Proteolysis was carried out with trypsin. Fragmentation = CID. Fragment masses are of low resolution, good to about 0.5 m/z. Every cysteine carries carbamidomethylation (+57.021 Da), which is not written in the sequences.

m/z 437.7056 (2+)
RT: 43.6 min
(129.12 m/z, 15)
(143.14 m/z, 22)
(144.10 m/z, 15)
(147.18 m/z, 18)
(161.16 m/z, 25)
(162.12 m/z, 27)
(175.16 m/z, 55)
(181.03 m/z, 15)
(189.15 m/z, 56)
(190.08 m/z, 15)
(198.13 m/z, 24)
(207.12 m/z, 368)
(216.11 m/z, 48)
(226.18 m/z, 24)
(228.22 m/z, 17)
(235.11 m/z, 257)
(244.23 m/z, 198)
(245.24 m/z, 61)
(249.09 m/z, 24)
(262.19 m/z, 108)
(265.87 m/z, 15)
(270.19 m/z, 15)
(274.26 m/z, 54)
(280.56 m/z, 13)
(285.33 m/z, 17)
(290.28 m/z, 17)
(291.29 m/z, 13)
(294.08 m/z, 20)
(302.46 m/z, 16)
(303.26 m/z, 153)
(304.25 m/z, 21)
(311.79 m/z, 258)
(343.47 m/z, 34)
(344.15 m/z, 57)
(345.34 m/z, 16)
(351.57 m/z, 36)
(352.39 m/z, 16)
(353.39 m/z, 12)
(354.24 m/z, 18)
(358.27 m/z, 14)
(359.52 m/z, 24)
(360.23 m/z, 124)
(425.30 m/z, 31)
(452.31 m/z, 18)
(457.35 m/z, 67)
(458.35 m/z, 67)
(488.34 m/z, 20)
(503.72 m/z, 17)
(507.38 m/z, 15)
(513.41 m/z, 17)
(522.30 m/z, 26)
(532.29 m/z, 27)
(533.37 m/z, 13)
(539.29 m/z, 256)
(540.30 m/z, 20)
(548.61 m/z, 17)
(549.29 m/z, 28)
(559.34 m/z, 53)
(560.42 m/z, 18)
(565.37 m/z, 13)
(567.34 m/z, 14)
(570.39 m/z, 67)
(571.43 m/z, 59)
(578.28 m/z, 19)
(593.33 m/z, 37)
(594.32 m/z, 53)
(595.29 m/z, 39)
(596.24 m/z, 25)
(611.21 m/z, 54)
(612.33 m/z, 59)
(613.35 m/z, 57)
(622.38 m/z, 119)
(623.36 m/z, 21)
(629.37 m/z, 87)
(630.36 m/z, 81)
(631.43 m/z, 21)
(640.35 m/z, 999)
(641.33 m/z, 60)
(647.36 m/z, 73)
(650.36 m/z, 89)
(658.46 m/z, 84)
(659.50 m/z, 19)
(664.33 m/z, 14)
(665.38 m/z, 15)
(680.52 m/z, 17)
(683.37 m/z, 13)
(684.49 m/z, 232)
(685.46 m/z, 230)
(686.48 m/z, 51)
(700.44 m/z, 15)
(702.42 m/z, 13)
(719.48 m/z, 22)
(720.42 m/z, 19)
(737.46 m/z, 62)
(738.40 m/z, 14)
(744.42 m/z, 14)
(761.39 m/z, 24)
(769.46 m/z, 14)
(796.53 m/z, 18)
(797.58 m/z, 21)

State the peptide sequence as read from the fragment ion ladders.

The precursor ion at m/z 437.7056 carries charge 2+, so its neutral mass is 873.397 Da.

From the C-terminus, the y series, with water plus one proton (19.018) as its origin:
y1 175.16: +156.14 = R
y2 262.19: +87.03 = S
y3 425.30: +163.11 = Y
y4 539.29: +113.99 = N
y5 640.35: +101.06 = T
Beyond the last y ion, up to the whole peptide (MH+): 234.05 = a gap consistent with A + Y, or F + S, or H + P, or M(+15.99) + S

So far the sequence reads <234.05>TNYSR, with masses in place of the unread parts.

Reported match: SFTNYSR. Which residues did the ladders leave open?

234.05 = SF (calculated 234.100)
Whole peptide: calculated 873.398 Da, measured 873.397.

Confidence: fairly confident
Fragment assignments: 175.16 [y1+], 262.19 [y2+], 425.30 [y3+], 539.29 [y4+], 640.35 [y5+], 235.11 [b2+], 244.23 [y2-H2O+], 522.30 [y4-NH3+], 622.38 [y5-H2O+], 311.79 [y5-H2O++], 207.12 [a2+], 540.30 [y4+ 13C], 641.33 [y5+ 13C]